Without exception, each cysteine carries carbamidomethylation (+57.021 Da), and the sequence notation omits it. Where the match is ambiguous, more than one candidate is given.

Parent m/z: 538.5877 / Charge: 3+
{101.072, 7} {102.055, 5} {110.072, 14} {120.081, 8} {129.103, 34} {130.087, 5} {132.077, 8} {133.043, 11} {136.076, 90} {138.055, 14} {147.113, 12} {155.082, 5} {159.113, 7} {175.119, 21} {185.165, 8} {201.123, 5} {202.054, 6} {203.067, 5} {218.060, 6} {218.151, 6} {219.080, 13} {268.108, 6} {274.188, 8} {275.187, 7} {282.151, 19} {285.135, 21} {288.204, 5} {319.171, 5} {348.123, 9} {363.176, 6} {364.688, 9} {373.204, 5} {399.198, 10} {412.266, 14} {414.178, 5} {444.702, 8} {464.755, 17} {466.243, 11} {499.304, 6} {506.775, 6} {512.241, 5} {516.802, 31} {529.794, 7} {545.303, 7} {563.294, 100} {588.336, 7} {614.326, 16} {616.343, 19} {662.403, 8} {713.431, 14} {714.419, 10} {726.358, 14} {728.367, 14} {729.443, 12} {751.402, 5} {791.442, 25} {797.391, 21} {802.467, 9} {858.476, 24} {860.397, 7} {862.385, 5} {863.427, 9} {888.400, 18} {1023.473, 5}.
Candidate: RGVVSDNCYPFSGR (99%)
PTMs: only the fixed ones | Calculated mass: 1612.7416 Da | Mass error: -0.2 ppm | Bond coverage: 9 of 13 | Protein match: Tubulointerstitial nephritis antigen-like (Tinagl1, Q99JR5) | Location: 284-297 | Taxon: Mus musculus | Order not fixed by the main ion series: R1-V4, S12-G13
Annotation: 563.294 y5, 136.076 imm(Y), 175.119 y1, 282.151 y5(2+), 888.400 b8, 614.326 b6, 412.266 b4, 728.367 b7, 726.358 y6, 133.043 imm(C(cam)), 466.243 y4, 364.688 b7(2+), 444.702 b8(2+), 120.081 imm(F), 499.304 b5, 319.171 y3, 203.067 SD internal

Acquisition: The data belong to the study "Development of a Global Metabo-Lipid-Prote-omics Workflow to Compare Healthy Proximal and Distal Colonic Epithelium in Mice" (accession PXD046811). Species: Mus musculus. Sample conditions: genotype: wild type; health: healthy. The peptides come from proteins digested with trypsin. Mass spectrometer Q Exactive HF-X, fragmentation HCD.